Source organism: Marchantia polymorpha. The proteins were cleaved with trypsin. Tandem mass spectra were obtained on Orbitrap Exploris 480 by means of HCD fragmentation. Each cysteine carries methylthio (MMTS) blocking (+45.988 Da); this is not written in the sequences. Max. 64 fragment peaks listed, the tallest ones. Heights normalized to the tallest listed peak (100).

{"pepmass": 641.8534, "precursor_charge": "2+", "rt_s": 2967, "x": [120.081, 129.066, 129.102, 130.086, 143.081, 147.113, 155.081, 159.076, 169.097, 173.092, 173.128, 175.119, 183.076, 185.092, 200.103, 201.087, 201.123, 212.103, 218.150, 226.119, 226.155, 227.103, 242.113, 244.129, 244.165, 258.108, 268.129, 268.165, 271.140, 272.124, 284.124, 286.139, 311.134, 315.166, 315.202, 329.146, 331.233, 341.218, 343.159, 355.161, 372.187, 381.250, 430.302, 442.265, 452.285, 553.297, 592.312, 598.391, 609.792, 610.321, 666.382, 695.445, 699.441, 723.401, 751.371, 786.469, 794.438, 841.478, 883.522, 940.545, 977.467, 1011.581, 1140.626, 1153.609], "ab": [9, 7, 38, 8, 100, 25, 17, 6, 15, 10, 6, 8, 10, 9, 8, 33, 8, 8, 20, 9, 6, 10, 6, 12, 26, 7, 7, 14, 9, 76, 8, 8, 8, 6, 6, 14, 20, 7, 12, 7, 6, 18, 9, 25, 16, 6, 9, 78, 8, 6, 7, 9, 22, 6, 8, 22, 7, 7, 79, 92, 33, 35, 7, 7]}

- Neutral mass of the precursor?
  1281.692 Da, where the mass equals 2 times (m/z − 1.00728).

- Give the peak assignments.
  y1 at 147.113, y2 at 218.150, y3 at 331.233, y4 at 430.302, y6 at 598.391, y7 at 699.441, y8 at 786.469, y9 at 883.522, y9^2 at 442.265, y10 at 940.545, y11 at 1011.581, y12 at 1140.626, b2 at 143.081, b3 at 272.124, b4 at 343.159, y1-18 at 129.102, y1-17 at 130.086, y2-17 at 201.123, y7-18^2 at 341.218, a3 at 244.129, a4 at 315.166, internal AG at 129.066, internal GP at 155.081, internal PA at 169.097, internal AE-28 at 173.092, internal AE-18 at 183.076, internal PS at 185.092, internal AE at 201.087, internal AGP at 226.119, internal GPS at 242.113, internal EAG at 258.108, internal PST-18 at 268.129, internal PAV at 268.165, internal PST at 286.139, internal AEAG at 329.146, internal EAGP at 355.161, internal PAVL at 381.250, internal PAVLA at 452.285, internal PSTPAV at 553.297

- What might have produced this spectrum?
  AAEAGPSTPAVLAK
Probability correct: 99%
Competing matches: -

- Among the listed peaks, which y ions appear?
  y1, y2, y3, y4, y6, y7, y8, y9, y10, y11 and y12.

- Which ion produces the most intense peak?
  m/z 143.081 is due to b2, that is, the first 2 residues (AA), charge 1+.

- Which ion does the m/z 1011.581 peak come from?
  The peak at m/z 1011.581 is y11: the last 11 residues (AGPSTPAVLAK), charge 1+.

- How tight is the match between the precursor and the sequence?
  -0.5 ppm, based on a calculated m/z of 641.8537.